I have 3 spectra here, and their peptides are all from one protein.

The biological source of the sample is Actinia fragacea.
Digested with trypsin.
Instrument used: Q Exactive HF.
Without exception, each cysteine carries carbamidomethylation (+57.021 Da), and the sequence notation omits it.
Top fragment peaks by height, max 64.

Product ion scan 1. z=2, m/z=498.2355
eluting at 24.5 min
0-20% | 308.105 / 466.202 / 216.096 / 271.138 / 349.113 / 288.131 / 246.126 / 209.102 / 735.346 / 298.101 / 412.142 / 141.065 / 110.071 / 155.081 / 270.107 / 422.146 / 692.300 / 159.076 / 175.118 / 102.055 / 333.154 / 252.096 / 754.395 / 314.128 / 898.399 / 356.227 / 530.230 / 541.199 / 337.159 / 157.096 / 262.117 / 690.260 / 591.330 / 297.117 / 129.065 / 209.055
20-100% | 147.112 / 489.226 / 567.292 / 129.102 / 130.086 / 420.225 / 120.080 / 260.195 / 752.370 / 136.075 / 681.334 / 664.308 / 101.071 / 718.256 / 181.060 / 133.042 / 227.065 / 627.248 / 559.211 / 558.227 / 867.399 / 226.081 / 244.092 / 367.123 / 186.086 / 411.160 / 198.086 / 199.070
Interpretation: QDANFCIK (confidence 99%)
Annotated peaks: 101.071 a1; 120.080 F immonium; 129.102 y1-H2O; 130.086 y1-NH3; 133.042 C(cam) immonium; 147.112 y1; 186.086 internal AN; 216.096 a2; 226.081 b2-H2O; 227.065 b2-NH3; 244.092 b2; 260.195 y2; 262.117 internal NF; 297.117 b3-H2O; 298.101 b3-NH3; 308.105 internal FC; 333.154 internal ANF; 411.160 b4-H2O; 412.142 b4-NH3; 420.225 y3; 422.146 internal NFC; 489.226 precursor-H2O^2; 558.227 b5-H2O; 559.211 b5-NH3; 567.292 y4; 664.308 y5-NH3; 681.334 y5; 718.256 b6-H2O; 735.346 y6-NH3; 752.370 y6; 867.399 y7

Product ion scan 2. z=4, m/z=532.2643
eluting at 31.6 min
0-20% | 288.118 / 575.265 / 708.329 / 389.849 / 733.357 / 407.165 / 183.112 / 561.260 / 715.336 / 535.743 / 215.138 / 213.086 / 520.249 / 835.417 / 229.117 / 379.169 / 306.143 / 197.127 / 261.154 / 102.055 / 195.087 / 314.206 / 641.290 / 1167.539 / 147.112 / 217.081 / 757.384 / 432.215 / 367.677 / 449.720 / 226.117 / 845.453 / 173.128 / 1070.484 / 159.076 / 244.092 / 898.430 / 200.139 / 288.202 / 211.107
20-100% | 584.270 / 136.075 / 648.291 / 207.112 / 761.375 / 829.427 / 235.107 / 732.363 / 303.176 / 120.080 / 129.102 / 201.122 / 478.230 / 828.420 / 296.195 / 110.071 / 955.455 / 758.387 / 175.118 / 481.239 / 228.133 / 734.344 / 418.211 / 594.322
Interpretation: LNNKFDLNPDGHLSEEQR (confidence 99%)
Annotated peaks: 102.055 E immonium; 110.071 H immonium; 120.080 F immonium; 173.128 internal LS-CO; 175.118 y1; 183.112 internal LS-H2O; 195.087 internal GH; 200.139 a2; 201.122 internal LS; 211.107 b2-NH3; 213.086 internal PD; 217.081 internal SE; 228.133 b2; 229.117 internal DL; 303.176 y2; 389.849 y10^3; 407.165 internal PDGH; 432.215 y3; 449.720 y7^2; 478.230 y8^2; 520.249 internal PDGHL; 535.743 y9^2; 561.260 y4; 575.265 y10-H2O^2; 584.270 y10^2; 641.290 y11^2; 648.291 y5; 715.336 b6-NH3; 732.363 b6; 761.375 y6; 828.420 b7-NH3; 845.453 b7; 898.430 y7; 955.455 y8; 1070.484 y9; 1167.539 y10

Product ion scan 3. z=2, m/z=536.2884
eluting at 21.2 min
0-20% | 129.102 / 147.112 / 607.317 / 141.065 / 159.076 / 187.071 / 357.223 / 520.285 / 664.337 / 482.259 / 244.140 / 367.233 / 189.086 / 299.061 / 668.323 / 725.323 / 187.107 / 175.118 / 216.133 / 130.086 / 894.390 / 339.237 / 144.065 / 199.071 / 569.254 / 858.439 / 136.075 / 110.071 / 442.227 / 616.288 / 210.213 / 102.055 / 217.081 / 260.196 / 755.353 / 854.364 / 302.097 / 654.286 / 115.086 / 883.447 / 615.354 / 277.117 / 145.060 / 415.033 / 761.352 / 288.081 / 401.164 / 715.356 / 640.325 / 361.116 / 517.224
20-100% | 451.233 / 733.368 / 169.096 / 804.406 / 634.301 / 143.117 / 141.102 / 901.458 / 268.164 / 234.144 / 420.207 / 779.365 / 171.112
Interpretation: AVPAVVDGESK (confidence 99%)
Annotated peaks: 102.055 E immonium; 129.102 y1-H2O; 130.086 y1-NH3; 141.102 internal PA-CO; 143.117 a2; 147.112 y1; 159.076 internal GE-CO; 169.096 internal PA; 171.112 b2; 187.071 internal GE; 189.086 internal ES-CO; 199.071 internal ES-H2O; 216.133 y2-H2O; 217.081 internal ES; 234.144 y2; 268.164 b3; 302.097 internal DGE; 367.233 internal VPAV; 401.164 internal VDGE; 420.207 y4; 442.227 y9-H2O^2; 451.233 y9^2; 482.259 internal PAVVD; 517.224 y5-H2O; 616.288 y6-H2O; 634.301 y6; 715.356 y7-H2O; 733.368 y7; 804.406 y8; 883.447 y9-H2O; 901.458 y9

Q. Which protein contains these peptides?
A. Failed axon connections homolog (LOC116292858, A0A6P8HM51, Actinia tenebrosa).

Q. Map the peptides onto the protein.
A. AVPAVVDGESK (45-55), QDANFCIK (124-131), LNNKFDLNPDGHLSEEQR (133-150).

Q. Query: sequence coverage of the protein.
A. Coverage 9% (37/402 residues).